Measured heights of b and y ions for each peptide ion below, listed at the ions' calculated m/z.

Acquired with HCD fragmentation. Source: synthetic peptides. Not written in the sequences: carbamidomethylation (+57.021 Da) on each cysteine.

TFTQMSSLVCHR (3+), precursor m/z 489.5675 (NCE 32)
156.593, 1 y2^2
175.119, 24 y1
236.608, 7 y3^2
249.123, 37 b2
286.142, 10 y4^2
312.178, 19 y2
342.684, 6 y5^2
350.171, 4 b3
386.200, 7 y6^2
429.716, 17 y7^2
472.209, 100 y3
478.230, 5 b4
495.236, 20 y8^2
559.266, 8 y9^2
571.277, 79 y4
609.270, 2 b5
609.790, 32 y10^2
683.324, 2 y11^2
684.361, 30 y5
771.393, 44 y6
858.425, 89 y7
989.466, 91 y8
1117.524, 3 y9

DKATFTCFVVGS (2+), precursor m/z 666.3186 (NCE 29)
106.050, 21 y1
163.071, 54 y2
244.129, 53 b2
262.140, 41 y3
315.166, 6 b3
361.208, 4 y4
412.684, 7 b7^2
416.214, 11 b4
486.218, 18 b8^2
535.752, 14 b9^2
563.282, 16 b5
585.287, 2 b10^2
664.330, 13 b6
668.307, 2 y6
824.361, 35 b7
971.429, 73 b8
1070.498, 100 b9
1169.566, 26 b10
1226.587, 2 b11

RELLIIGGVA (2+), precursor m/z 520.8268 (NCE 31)
189.123, 7 y2
246.145, 2 y3
303.166, 2 y4
369.747, 5 b6^2
398.258, 13 b7^2
416.250, 1 y5
426.769, 1 b8^2
512.319, 9 b4
625.403, 41 b5
738.487, 20 b6
795.509, 10 b7
852.530, 100 b8
951.599, 3 b9

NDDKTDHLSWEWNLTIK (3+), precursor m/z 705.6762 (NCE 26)
147.113, 28 y1
230.077, 36 b2
260.197, 23 y2
345.104, 13 b3
361.245, 21 y3
387.729, 3 y6^2
413.670, 100 b7^2
470.212, 83 b8^2
474.329, 11 y4
513.728, 74 b9^2
545.290, 13 y8^2
588.372, 25 y5
588.806, 3 y9^2
606.768, 18 b10^2
645.348, 9 y10^2
671.289, 60 b11^2
713.878, 9 y11^2
764.329, 10 b12^2
771.391, 5 y12^2
774.451, 79 y6
821.350, 16 b13^2
821.915, 26 y13^2
826.333, 61 b7
877.892, 12 b14^2
885.962, 23 y14^2
903.493, 64 y7
928.416, 10 b15^2
939.417, 11 b8
943.476, 41 y15^2
984.958, 3 b16^2
1000.989, 12 y16^2
1026.449, 9 b9
1089.573, 63 y8
1176.605, 94 y9
1289.689, 10 y10

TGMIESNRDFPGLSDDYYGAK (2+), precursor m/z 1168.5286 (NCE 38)
147.113, 53 y1
159.076, 8 b2
218.150, 34 y2
275.171, 100 y3
290.117, 45 b3
403.201, 9 b4
438.235, 69 y4
601.298, 38 y5
653.298, 3 b12^2
716.325, 20 y6
831.352, 9 y7
889.420, 14 b8
918.384, 10 y8
1004.447, 75 b9
1088.490, 3 y10
1089.494, 7 y19^2
1151.515, 37 b10
1185.542, 17 y11
1305.589, 15 b12
1332.611, 3 y12
1418.673, 10 b13
1620.732, 8 b15
1735.759, 15 b16